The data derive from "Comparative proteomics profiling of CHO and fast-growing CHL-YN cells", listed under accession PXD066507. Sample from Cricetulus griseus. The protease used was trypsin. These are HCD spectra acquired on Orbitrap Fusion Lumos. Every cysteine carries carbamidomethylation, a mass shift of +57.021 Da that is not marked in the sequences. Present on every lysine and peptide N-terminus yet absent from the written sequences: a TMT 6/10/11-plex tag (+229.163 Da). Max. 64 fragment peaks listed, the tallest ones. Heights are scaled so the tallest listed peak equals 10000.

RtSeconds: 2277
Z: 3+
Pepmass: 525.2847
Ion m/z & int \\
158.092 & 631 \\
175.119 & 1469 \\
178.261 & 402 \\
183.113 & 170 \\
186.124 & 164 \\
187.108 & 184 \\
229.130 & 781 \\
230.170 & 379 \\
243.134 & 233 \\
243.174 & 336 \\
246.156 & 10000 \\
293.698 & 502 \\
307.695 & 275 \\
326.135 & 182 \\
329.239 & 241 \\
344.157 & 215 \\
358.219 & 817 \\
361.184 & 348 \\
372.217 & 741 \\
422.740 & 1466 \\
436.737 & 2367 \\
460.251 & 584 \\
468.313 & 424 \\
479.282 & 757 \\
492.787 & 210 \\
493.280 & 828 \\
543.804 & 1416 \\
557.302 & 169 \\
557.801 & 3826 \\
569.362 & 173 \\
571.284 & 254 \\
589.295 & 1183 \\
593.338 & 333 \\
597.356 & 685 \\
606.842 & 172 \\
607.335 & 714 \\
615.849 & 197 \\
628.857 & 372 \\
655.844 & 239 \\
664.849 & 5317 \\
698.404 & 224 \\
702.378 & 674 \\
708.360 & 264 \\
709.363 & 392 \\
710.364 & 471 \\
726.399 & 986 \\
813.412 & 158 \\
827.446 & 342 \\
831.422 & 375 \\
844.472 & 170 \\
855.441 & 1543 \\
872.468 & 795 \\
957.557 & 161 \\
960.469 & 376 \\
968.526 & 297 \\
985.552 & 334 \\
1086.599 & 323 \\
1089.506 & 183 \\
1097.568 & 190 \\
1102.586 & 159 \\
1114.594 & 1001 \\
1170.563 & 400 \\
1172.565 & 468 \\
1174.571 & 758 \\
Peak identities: 175.119 y1; 246.156 y2; 361.184 y3; 460.251 y4; 589.295 y5; 702.378 y6; 831.422 y7; 960.469 y8; 1089.506 y9; 329.239 b1; 243.174 b2^2+; 307.695 b3^2+; 372.217 b4^2+; 872.468 b5; 436.737 b5^2+; 985.552 b6; 493.280 b6^2+; 1114.594 b7; 557.801 b7^2+; 607.335 b8^2+; 664.849 b9^2+; 158.092 y1-NH3; 229.130 y2-NH3; 344.157 y3-NH3; 571.284 y5-H2O; 813.412 y7-H2O; 468.313 b2-NH3; 597.356 b3-NH3; 726.399 b4-NH3; 855.441 b5-NH3; 968.526 b6-NH3; 1097.568 b7-NH3; 655.844 b9-H2O^2+; 844.472 a5; 957.557 a6; 1086.599 a7; 243.134 internal EI; 230.170 whole tag
First choice: VREEEIEVDAR
Estimated probability: 99%
Modifications: only the fixed ones
Formula: C63[13C]4H113N18[15N]O24
Mass error: +0.8 ppm
Matched intensity: 78%
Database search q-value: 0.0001
Order not shown by the fragments: none